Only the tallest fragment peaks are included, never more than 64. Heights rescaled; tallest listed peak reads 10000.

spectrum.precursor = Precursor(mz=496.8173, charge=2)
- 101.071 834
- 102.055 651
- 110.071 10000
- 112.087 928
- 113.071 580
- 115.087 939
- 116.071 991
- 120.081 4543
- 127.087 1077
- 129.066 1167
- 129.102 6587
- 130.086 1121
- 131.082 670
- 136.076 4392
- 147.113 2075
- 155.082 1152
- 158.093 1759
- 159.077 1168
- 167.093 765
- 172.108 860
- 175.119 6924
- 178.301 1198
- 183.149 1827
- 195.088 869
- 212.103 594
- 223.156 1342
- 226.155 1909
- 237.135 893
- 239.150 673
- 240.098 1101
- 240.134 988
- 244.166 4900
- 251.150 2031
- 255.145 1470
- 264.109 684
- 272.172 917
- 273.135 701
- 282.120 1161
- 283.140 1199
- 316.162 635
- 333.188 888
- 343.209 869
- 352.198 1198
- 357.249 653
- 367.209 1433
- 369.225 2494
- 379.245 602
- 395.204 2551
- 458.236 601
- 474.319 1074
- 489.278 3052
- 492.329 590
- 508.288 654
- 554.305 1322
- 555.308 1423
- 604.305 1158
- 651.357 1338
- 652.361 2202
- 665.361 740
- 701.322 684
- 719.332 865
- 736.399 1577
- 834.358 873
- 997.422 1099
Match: ASVHIKLPK
Probability: 0.99
Could also be: none
Modifications: none
Monoisotopic mass: 991.6179 Da
Mass error: +2.2 ppm
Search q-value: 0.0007
Neutral mass: 991.620 Da
Order not shown by the fragments: A1-S2, V3-H4
Labelled peaks:
110.07  Imm-H
129.10  y1-H2O
130.09  y1-NH3
131.08  a2
147.11  y1
159.08  b2
226.16  y2-H2O
240.13  b3-H2O
244.17  y2
357.25  y3
367.21  a4
379.25  int. HIK
395.20  b4
492.33  int. HIKL
508.29  b5

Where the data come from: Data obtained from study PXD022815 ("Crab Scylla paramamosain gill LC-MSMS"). Sample: Scylla paramamosain. The proteins were cleaved with trypsin. Fragmentation: HCD; instrument: Orbitrap Fusion Lumos.